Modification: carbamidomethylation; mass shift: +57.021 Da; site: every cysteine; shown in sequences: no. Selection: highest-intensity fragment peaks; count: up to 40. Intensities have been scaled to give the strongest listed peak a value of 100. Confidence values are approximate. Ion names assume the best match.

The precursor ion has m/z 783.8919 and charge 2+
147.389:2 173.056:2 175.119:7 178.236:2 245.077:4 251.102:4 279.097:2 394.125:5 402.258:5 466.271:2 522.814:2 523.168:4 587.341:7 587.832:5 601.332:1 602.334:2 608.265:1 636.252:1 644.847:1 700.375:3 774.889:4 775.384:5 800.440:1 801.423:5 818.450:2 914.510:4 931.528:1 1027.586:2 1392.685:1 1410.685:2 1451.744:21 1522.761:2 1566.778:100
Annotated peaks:
175.12 y1
245.08 int(DE)
251.10 a2
279.10 b2
394.13 b3
402.26 y3
466.27 y8²⁺
522.81 y9²⁺
523.17 b4
636.25 b5
644.85 y11²⁺
700.38 y6-NH3
774.89 parent-H2O²⁺
775.38 parent-NH3²⁺
800.44 y7-H2O
801.42 y7-NH3
818.45 y7
914.51 y8-NH3
931.53 y8
1027.59 y9-NH3
1451.74 y12
1566.78 parent
Call: DYDELLTLSDARR - 99%
Modified residues: none | Chemical formula: C66H107N19O25 | Calculated mass: 1565.7686 Da | Precursor mass error: +0.4 ppm | Matched intensity: 88% | Bond coverage: 8 of 12 | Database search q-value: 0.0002 | Protein match: Spectrin beta chain, non-erythrocytic 1 isoform X1 (LOC113507246, A0A7E5WZP3) | Location: 994-1006 | Protein's organism: Trichoplusia ni | Neutral mass: 1565.769 Da

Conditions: Species listed for the study: Spodoptera frugiperda and Trichoplusia ni. Recorded for this sample: strain: High Five; material: cells; extract: tryptic peptides, high pH reversed-phase prefractionated; method: MaxQuant Andromeda peak list, HCD FTMS. Enzymatic digestion was performed using trypsin. Fragments with a clear isotope pattern were recalculated as singly charged ions.